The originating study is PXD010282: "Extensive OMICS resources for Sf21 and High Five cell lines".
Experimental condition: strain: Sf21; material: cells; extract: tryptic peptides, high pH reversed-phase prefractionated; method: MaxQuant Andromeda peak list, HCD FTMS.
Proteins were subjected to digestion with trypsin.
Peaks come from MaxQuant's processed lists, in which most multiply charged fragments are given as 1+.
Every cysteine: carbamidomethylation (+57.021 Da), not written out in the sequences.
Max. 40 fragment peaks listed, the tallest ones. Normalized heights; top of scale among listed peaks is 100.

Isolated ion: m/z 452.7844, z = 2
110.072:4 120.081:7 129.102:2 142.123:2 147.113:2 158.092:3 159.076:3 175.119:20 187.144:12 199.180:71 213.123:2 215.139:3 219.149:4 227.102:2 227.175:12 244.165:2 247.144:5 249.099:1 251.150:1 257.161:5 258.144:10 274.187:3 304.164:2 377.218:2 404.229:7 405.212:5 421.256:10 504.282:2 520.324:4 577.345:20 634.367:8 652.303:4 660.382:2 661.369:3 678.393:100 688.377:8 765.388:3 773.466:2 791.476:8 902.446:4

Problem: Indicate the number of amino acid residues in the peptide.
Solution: Number of residues: 8.

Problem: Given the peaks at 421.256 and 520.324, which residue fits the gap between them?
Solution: The spacing comes out at 99.068. That corresponds to valine (V), residue mass 99.068.

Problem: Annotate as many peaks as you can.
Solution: 678.393 is y6, 199.180 is a2, 577.345 is y5, 175.119 is y1, 227.175 is b2, 187.144 is internal IT-CO, 258.144 is internal TGV, 421.256 is y3, 791.476 is y7, 120.081 is immonium F, 404.229 is y3-NH3, 405.212 is internal TGVF, 257.161 is y2-NH3, 247.144 is internal VF, 520.324 is y4, 219.149 is internal VF-CO, 661.369 is y6-NH3, 158.092 is y1-NH3, 159.076 is internal TG, 215.139 is internal IT, 274.187 is y2, 773.466 is y7-H2O, 660.382 is y6-H2O, 304.164 is internal GVF

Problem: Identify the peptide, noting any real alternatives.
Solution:
* LITGVFVR	very high

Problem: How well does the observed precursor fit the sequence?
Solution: Using the theoretical m/z of 452.7844, one obtains an error of +0.1 ppm.

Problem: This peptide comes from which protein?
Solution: PDZ and LIM domain protein Zasp isoform X2 (LOC118281639, A0A9R0DK68, Spodoptera frugiperda), residues 268 to 275 (other genes whose proteins hold it: 1).

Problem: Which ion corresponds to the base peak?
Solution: m/z: 678.393 | Ion: y6 | Description: the last 6 residues (TGVFVR), charge 1+